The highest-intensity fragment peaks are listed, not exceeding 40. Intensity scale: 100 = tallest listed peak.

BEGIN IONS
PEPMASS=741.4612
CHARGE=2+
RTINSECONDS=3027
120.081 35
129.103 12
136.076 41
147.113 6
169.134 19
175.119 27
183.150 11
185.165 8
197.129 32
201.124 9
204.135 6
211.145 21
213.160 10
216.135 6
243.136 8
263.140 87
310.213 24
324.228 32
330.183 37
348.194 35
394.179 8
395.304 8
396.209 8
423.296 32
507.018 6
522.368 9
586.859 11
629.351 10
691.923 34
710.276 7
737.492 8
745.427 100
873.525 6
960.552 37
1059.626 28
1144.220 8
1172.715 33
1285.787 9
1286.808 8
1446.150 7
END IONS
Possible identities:
- VPILVSKPPVFTGK	confident, 99%
PTMs: none
Bonds covered: 9 of 13
Taxon: Homo sapiens
Precursor neutral mass: 1480.908 Da
Order taken from the database: P8-T12
Fragment ions: 120.081 (immonium F); 129.103 (y1-H2O); 147.113 (y1); 169.134 (a2); 183.150 (int. PI-CO); 185.165 (int. LV-CO); 197.129 (b2); 204.135 (y2); 211.145 (int. PI); 213.160 (int. LV); 216.135 (int. SK); 310.213 (b3); 324.228 (int. PIL); 330.183 (int. VFT-H2O); 348.194 (int. VFT); 395.304 (a4); 423.296 (b4); 522.368 (b5); 586.859 (y11++); 691.923 (y13++); 737.492 (b7); 745.427 (y7); 873.525 (y8); 960.552 (y9); 1059.626 (y10); 1172.715 (y11); 1285.787 (y12)

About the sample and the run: In terms of species, the sample is from Homo sapiens. Dissociation method: HCD.